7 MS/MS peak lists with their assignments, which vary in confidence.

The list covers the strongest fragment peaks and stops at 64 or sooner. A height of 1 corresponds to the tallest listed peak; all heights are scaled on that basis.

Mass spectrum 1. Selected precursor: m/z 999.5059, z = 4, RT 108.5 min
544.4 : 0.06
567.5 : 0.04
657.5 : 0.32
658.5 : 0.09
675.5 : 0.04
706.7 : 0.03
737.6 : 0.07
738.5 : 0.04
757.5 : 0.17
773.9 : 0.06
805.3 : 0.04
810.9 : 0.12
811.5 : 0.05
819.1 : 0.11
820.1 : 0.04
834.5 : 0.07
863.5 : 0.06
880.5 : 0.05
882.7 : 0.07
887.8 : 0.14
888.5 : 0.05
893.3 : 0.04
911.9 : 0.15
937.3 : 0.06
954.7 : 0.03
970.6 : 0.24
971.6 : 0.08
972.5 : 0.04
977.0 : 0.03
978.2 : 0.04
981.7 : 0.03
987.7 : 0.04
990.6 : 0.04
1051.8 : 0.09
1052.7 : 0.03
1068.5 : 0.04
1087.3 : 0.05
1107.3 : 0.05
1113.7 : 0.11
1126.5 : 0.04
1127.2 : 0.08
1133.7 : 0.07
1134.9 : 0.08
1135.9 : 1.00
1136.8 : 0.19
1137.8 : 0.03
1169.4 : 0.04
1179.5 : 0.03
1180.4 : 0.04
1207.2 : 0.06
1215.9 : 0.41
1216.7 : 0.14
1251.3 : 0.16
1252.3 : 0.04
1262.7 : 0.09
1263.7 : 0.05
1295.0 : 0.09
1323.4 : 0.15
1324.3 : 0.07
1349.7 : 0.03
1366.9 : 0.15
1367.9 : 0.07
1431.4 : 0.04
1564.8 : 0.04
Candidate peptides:
1) [TMT6plex]-LNSLPSEYESGSAC[Carbamidomethyl]PAQTVHYRPINLSSSENK[TMT6plex] isolated at M+1 - 90%
Modifications: a TMT 6/10/11-plex tag on the N-terminus, carbamidomethylation on C14 and a TMT 6/10/11-plex tag on K32 | Formula: C166[13C]8H275N45[15N]2O58S | Bonds covered: 15 of 31 | Source protein: Pleckstrin homology domain-containing family A member 5 (PLEKHA5, Q9HAU0)
Identified fragments:
544.4  b3
657.5  b4
658.5  b4 M+1
757.5  y18 3+
810.9  y19 3+
819.1  y12 2+
880.5  y6
911.9  y23 3+ or b15 2+
970.6  b7
971.6  b7 M+1
987.7  y15 2+
1051.8  y16 2+
1087.3  y17 2+
1113.7  y28 3+
1133.7  b8
1135.9  y18 2+
1215.9  y19 2+
1251.3  y20 2+
1262.7  b9
1263.7  b9 M+1
1295.0  y21 2+
1323.4  y22 2+
1349.7  b10
1366.9  y23 2+
1431.4  y24 2+
1564.8  b13

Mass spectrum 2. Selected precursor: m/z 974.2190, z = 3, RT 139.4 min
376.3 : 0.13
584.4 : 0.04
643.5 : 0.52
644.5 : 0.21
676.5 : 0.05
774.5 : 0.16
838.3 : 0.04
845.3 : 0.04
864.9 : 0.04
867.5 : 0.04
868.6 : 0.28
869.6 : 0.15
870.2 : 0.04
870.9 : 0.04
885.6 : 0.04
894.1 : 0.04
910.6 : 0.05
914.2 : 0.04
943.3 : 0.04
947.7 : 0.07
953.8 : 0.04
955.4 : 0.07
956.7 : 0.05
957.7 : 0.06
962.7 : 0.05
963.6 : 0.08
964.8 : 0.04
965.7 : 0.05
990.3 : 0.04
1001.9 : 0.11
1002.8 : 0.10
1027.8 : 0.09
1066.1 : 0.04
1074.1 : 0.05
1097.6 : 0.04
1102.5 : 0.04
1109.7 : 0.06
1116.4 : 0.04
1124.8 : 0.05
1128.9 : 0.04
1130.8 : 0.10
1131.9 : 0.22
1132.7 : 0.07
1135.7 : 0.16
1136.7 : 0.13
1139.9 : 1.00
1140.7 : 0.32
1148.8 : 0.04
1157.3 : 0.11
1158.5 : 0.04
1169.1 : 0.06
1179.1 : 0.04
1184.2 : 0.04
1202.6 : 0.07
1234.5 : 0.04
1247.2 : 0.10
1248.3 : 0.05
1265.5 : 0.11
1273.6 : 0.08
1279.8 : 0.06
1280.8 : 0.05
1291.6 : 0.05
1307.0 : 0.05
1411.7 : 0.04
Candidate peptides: no reliable match

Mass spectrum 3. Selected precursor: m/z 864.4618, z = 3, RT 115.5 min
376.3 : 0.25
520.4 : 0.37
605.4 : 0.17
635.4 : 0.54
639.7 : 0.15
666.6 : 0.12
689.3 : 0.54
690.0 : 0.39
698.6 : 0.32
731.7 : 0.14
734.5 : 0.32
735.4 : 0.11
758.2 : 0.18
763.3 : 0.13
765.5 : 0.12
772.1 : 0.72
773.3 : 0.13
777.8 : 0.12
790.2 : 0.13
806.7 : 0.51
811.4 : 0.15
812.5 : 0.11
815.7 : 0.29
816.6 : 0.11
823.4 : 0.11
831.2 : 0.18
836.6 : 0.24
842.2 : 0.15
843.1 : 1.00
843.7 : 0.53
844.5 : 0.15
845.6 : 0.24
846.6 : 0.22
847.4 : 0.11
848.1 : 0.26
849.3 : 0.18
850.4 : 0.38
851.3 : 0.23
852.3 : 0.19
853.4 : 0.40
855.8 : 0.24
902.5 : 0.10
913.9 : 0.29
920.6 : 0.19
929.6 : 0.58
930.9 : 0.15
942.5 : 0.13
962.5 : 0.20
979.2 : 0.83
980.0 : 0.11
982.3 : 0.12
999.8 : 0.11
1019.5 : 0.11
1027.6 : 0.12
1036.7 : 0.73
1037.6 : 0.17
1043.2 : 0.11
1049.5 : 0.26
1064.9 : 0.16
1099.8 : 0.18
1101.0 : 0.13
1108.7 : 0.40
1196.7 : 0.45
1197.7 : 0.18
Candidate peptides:
1) [TMT6plex]-VHTVVASNN[Deamidated]GSVFSVEVDGSK[TMT6plex] - 90%
2) [TMT6plex]-VHTVVASN[Deamidated]NGSVFSVEVDGSK[TMT6plex] - 5%
Modifications: a TMT 6/10/11-plex tag on the N-terminus, deamidation on N9 and a TMT 6/10/11-plex tag on K21 | Formula: C107[13C]8H185N27[15N]2O38 | Bonds covered: 11 of 20 | Source protein: Propionyl-CoA carboxylase alpha chain, mitochondrial (PCCA, P05165)
Identified fragments, assuming the first:
376.3  y1
520.4  y3
605.4  b10 2+
635.4  y4
666.6  b4
698.6  b12 2+
734.5  y5
735.4  y5 M+1
765.5  b5
772.1  b13 2+
815.7  b14 2+
836.6  b6
913.9  y16 2+
920.6  b16-H2O 2+
929.6  b16 2+
962.5  y7
979.2  b17 2+
1027.6  b18-H2O 2+
1036.7  b18 2+
1049.5  y8
1099.8  b20-H2O 2+
1108.7  b20 2+
1196.7  y9
1197.7  y9 M+1

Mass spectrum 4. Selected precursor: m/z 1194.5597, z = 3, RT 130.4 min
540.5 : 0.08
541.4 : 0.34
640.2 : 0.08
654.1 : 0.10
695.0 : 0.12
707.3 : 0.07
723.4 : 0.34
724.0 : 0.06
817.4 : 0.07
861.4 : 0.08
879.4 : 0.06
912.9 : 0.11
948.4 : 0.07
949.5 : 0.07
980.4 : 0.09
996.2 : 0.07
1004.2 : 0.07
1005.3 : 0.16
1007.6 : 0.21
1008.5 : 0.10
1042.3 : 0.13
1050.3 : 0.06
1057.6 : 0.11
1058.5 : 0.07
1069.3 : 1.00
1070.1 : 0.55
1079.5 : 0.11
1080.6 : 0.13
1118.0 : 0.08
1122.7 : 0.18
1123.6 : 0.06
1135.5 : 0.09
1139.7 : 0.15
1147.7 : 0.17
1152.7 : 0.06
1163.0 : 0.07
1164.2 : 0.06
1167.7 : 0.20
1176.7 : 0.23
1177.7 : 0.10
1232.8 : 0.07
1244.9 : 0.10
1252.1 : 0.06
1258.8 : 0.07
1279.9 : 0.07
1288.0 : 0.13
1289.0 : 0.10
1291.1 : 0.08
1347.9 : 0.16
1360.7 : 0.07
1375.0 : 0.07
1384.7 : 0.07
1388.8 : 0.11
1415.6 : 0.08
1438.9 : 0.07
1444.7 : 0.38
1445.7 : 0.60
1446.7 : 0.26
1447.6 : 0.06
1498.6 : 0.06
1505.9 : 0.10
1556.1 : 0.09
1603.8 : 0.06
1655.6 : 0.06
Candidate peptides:
1) [TMT6plex]-RDNSDFDLLTVSETANEPPQDEGNSFNSPR isolated at M+1 - 65%
2) [TMT6plex]-RDNSDFDLLTVSETAN[Deamidated]EPPQDEGNSFNSPR - 10%
Identified fragments, assuming the first:
540.5  b7 2+
707.3  y6
817.4  b5
861.4  y8-NH3 or b13 2+
1007.6  y9
1008.5  y9 M+1
1069.3  b17 2+
1079.5  b7
1118.0  b18 2+
1122.7  y10
1123.6  y10 M+1
1288.0  b21 2+
1347.9  y12
1388.8  b10-H2O
1444.7  y13
1505.9  b11
1655.6  b28 2+

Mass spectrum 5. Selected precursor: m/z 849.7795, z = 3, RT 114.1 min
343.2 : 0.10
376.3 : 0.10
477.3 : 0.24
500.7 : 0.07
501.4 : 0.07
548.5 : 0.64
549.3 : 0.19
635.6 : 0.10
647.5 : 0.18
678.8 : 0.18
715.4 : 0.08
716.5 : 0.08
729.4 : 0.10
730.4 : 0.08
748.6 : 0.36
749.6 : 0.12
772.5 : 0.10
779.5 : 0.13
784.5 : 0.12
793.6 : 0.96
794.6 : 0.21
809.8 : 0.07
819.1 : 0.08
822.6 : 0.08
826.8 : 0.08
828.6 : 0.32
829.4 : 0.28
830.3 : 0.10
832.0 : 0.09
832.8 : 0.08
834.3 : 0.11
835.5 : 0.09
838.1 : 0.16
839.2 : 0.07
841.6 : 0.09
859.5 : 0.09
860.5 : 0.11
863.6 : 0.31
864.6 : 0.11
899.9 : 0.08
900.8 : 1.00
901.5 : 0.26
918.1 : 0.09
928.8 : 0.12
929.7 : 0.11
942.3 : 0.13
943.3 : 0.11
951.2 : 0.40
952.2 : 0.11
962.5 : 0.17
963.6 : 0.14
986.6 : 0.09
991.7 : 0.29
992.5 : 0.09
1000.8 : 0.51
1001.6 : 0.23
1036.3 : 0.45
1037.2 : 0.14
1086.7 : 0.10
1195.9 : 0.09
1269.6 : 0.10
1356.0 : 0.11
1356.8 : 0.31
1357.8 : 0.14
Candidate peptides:
1) [TMT6plex]-YRGENSWFSTQVDTVATK[TMT6plex] - 99%
Modifications: a TMT 6/10/11-plex tag on the N-terminus and a TMT 6/10/11-plex tag on K18 | Formula: C108[13C]8H177N27[15N]2O35 | Bonds covered: 10 of 17 | Source protein: Amino acid transporter heavy chain SLC3A2 (SLC3A2, P08195)
Identified fragments:
376.3  y1
477.3  y2
548.5  y3
635.6  b8 2+
647.5  y4
678.8  b9 2+
729.4  b10 2+
748.6  y5
749.6  y5 M+1
784.5  b11-H2O 2+
793.6  b11 2+
863.6  y6
864.6  y6 M+1
900.8  b13 2+
951.2  b14 2+
962.5  y7
1000.8  b15 2+
1036.3  b16 2+
1086.7  b17 2+
1269.6  b8
1356.8  b9
1357.8  b9 M+1

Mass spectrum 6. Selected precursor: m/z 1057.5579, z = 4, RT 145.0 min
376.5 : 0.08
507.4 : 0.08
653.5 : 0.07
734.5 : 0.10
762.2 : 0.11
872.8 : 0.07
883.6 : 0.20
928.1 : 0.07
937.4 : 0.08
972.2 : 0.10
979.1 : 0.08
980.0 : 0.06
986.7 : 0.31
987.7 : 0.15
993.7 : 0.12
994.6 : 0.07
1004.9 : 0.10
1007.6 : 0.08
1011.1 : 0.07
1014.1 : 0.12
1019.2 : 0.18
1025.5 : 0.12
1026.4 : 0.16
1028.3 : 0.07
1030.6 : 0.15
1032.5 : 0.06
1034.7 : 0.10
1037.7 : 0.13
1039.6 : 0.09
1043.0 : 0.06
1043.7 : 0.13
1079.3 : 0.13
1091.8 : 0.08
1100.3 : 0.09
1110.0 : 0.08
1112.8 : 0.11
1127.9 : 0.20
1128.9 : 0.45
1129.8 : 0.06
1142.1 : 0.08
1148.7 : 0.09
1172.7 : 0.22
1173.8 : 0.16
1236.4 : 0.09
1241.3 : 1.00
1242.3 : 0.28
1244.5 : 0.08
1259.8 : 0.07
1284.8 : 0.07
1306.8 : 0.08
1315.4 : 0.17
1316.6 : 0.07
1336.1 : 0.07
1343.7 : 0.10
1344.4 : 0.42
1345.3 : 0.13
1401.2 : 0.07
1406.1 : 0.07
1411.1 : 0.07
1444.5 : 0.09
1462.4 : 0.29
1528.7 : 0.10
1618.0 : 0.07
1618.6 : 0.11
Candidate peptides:
1) [TMT6plex]-VLVQTLC[Carbamidomethyl]EPASIGFN[Deamidated]IGDVQVMAHLPDVC[Carbamidomethyl]VNLMK[TMT6plex] - 45%
2) [TMT6plex]-VLVQTLC[Carbamidomethyl]EPASIGFNIGDVQ[Deamidated]VMAHLPDVC[Carbamidomethyl]VNLMK[TMT6plex] - 30%
3) [TMT6plex]-VLVQTLC[Carbamidomethyl]EPASIGFNIGDVQVMAHLPDVC[Carbamidomethyl]VN[Deamidated]LMK[TMT6plex] - 5%
Source protein: DNA-dependent protein kinase catalytic subunit (PRKDC, P78527)
Identified fragments, assuming the first:
376.5  y1
507.4  y2
734.5  y4
883.6  b6
993.7  y6
994.6  y6 M+1
1043.7  b7
1172.7  b8
1173.8  b8 M+1
1236.4  b21 2+
1306.8  y21-H2O 2+
1344.4  y22 2+
1406.1  b24 2+
1444.5  y24 2+
1462.4  b25 2+
1528.7  y26 2+
1618.0  b28 2+

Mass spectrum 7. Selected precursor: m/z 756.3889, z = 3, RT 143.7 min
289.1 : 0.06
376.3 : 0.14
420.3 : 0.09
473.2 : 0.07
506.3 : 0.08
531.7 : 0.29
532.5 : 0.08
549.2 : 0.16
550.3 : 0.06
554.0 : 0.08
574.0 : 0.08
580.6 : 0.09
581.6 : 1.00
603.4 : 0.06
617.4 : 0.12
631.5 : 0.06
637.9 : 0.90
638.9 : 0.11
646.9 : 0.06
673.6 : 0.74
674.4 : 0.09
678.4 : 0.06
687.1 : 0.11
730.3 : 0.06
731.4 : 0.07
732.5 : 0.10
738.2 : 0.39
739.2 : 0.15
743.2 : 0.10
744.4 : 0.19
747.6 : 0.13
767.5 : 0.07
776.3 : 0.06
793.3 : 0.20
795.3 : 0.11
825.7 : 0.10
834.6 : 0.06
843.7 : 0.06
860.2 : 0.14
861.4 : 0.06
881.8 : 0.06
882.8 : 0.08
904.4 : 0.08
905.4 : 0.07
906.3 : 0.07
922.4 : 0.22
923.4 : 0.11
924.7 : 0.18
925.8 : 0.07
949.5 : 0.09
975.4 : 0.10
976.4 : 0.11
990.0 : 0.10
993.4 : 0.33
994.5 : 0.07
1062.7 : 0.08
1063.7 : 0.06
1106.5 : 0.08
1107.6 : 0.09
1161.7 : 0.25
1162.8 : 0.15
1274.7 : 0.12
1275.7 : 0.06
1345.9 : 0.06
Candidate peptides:
1) [TMT6plex]-VALSAYDLVLAEDEEMNR - 99%
Modifications: a TMT 6/10/11-plex tag on the N-terminus | Formula: C95[13C]4H160N23[15N]O34S | Bonds covered: 10 of 17 | Source protein: Guanine nucleotide-binding protein G(i) subunit alpha-2 (GNAI2, P04899)
Identified fragments:
289.1  y2
420.3  y3
549.2  y4
550.3  y4 M+1
554.0  y9 2+
581.6  b9 2+
603.4  y10 2+
637.9  b10 2+
673.6  b11 2+
678.4  y5
738.2  b12 2+
776.3  y6-NH3
793.3  y6
795.3  b13 2+
860.2  b14 2+
904.4  y7-H2O
922.4  y7
923.4  y7 M+1
924.7  b15 2+
949.5  b7
975.4  y8-H2O
976.4  y8-NH3
990.0  b16 2+
993.4  y8
994.5  y8 M+1
1062.7  b8
1063.7  b8 M+1
1106.5  y9
1161.7  b9
1162.8  b9 M+1
1274.7  b10
1275.7  b10 M+1
1345.9  b11

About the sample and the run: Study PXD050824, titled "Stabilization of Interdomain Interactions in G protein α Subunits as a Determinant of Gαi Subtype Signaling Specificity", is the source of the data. Taxonomy: Homo sapiens. Proximity-labeling proteomics compared the interaction partners of the closely related G protein subunits Gαi1 and Gαi2 to explain why Gαi1 engages targets such as PDZ-RhoGEF more strongly. Labeled proteins were digested on bead, multiplexed with TMT 11-plex and fractionated, so each run mixes all conditions. The proteins were cleaved with trypsin. These are CID spectra acquired on Orbitrap Fusion. Fragment tolerance: 0.5 m/z.